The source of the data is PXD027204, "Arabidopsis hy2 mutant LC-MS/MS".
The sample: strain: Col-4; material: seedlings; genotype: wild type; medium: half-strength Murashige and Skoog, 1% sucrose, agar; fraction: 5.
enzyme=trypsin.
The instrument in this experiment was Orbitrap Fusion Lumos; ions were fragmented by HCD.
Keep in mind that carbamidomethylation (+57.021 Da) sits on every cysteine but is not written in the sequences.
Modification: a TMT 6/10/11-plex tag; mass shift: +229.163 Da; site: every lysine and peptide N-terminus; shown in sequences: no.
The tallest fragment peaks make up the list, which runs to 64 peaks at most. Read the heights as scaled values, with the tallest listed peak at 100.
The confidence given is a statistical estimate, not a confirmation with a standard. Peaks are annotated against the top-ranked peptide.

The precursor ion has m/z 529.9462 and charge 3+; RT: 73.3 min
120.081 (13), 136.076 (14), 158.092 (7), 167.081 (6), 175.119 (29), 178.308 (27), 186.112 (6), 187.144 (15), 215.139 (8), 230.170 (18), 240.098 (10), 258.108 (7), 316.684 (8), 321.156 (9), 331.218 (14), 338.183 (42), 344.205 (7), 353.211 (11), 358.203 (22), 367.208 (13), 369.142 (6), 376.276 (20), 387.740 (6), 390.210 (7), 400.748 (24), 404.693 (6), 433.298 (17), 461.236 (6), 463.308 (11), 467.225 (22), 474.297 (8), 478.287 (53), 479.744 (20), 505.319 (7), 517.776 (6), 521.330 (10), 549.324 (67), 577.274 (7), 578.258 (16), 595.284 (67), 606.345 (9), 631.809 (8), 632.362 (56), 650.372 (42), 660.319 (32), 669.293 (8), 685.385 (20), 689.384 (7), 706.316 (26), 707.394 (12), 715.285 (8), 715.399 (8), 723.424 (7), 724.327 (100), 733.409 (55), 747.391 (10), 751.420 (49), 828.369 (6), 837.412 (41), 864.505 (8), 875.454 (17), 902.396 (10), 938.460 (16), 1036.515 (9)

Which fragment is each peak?
175.119 is y1, 338.183 is y2, 467.225 is y3, 595.284 is y4, 724.327 is y5, 837.412 is y6, 938.460 is y7, 331.218 is b1, 478.287 is b2, 549.324 is b3, 650.372 is b4, 751.420 is b5, 864.505 is b6, 158.092 is y1-17, 321.156 is y2-17, 577.274 is y4-18, 578.258 is y4-17, 706.316 is y5-18, 632.362 is b4-18, 733.409 is b5-18, 521.330 is a3, 723.424 is a5, 187.144 is TL-28 internal, 215.139 is TL internal, 240.098 is EQ-18 internal, 258.108 is EQ internal, 120.081 is imm(F), 136.076 is imm(Y), 230.170 is whole tag

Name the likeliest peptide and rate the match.
TFATTLEQEYR
Est. probability: 99%

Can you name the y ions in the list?
y1, y2, y3, y4, y5, y6 and y7.

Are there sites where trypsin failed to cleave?
No.